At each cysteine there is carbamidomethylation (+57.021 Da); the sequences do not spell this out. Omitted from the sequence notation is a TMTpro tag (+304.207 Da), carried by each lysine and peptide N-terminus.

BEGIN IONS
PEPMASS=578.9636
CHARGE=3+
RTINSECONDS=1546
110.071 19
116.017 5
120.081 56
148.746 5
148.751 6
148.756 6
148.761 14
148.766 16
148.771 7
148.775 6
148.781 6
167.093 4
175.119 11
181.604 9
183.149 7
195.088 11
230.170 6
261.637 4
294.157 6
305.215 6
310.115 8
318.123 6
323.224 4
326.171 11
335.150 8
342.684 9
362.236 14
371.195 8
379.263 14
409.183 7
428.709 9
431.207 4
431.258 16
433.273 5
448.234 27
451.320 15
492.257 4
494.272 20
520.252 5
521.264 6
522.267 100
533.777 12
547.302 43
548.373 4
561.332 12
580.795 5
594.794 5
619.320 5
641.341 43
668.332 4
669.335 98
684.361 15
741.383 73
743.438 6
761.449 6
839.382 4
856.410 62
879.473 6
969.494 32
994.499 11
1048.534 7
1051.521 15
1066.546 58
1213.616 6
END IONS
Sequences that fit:
1. GCFPLDGHVLCR (prob. 0.99)
Monoisotopic mass: 1733.8666 Da | Mass error: +1.4 ppm | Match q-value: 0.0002 | Protein's organism: Mus musculus | Neutral mass: 1733.869 Da | Peptide ends: one end was not made by the enzyme
Marked peaks: {"110.071": "imm(H)", "120.081": "imm(F)", "167.093": "int GH-CO", "175.119": "y1", "195.088": "int GH", "294.157": "int GHV", "305.215": "cleaved tag", "310.115": "int DGH", "318.123": "y2-NH3", "326.171": "int PLD", "335.150": "y2", "342.684": "y5++", "362.236": "b1", "371.195": "y6++", "409.183": "int DGHV", "428.709": "y7++", "431.207": "y3-NH3", "448.234": "y3", "494.272": "a2", "520.252": "int PLDGH", "522.267": "b2", "533.777": "y9++", "547.302": "y4", "594.794": "b8++", "619.320": "int PLDGHV", "641.341": "a3", "669.335": "b3", "684.361": "y5", "741.383": "y6", "839.382": "y7-NH3", "856.410": "y7", "879.473": "b5", "969.494": "y8", "994.499": "b6", "1048.534": "y9-H2O", "1051.521": "b7", "1066.546": "y9", "1213.616": "y10"}

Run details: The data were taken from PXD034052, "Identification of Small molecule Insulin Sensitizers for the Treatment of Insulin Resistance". Taxonomy: Mus musculus. The sample: multiplex: pooled TMTpro-16plex channels of mixed experimental conditions. Proteolysis was carried out with trypsin. The mass spectrometer used was Orbitrap Eclipse, with HCD as the fragmentation method.